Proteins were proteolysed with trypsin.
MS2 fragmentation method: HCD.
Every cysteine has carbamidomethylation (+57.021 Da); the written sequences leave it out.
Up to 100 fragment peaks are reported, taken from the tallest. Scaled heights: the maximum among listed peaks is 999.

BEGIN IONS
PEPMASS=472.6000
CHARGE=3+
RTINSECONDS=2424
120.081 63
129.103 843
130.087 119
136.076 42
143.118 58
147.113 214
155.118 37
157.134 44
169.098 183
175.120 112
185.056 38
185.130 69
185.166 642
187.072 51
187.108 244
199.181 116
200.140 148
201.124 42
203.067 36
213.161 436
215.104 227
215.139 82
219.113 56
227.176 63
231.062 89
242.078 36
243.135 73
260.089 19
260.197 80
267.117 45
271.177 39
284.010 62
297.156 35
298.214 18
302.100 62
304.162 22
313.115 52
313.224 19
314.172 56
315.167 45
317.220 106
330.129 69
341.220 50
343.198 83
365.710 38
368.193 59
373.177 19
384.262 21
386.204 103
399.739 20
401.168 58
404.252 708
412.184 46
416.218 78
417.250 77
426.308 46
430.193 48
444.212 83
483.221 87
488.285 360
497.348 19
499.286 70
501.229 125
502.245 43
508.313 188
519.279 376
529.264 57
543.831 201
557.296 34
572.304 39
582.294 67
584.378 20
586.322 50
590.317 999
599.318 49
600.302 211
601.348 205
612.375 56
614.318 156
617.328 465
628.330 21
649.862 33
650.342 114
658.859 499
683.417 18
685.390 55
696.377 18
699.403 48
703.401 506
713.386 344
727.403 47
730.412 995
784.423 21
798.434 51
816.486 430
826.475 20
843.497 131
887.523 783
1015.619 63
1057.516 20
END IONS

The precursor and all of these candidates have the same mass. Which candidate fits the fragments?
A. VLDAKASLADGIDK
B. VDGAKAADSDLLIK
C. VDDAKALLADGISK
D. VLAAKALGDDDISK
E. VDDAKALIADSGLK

Pick E, VDDAKALIADSGLK.

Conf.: 99%
Marked peaks:
y1-H2O 129.103
y1-NH3 130.087
y1 147.113
internal-AL-CO 157.134
internal-DS-H2O 185.056
internal-AL 185.130
internal-DA 187.072
a2 187.108
internal-LI-CO 199.181
internal-AK 200.140
internal-DS 203.067
b2 215.104
internal-LI 227.176
internal-DD 231.062
internal-DSG-H2O 242.078
internal-DSG 260.089
y2 260.197
internal-AKA 271.177
internal-ALI 298.214
internal-DDA 302.100
internal-KAL 313.224
internal-DAK 315.167
y3 317.220
b3 330.129
y7-H2O^2+ 343.198
a4 373.177
internal-AKAL 384.262
internal-DAKA 386.204
y8-H2O^2+ 399.739
b4 401.168
y4 404.252
internal-KALI 426.308
internal-DDAK 430.193
y10^2+ 508.313
y5 519.279
b5 529.264
y11^2+ 543.831
y6-H2O 572.304
b6-H2O 582.294
y6 590.317
b6 600.302
y12^2+ 601.348
y13-NH3^2+ 650.342
y13^2+ 658.859
y7-H2O 685.390
y7 703.401
b7 713.386
y8 816.486
b8 826.475
y9 887.523
y10 1015.619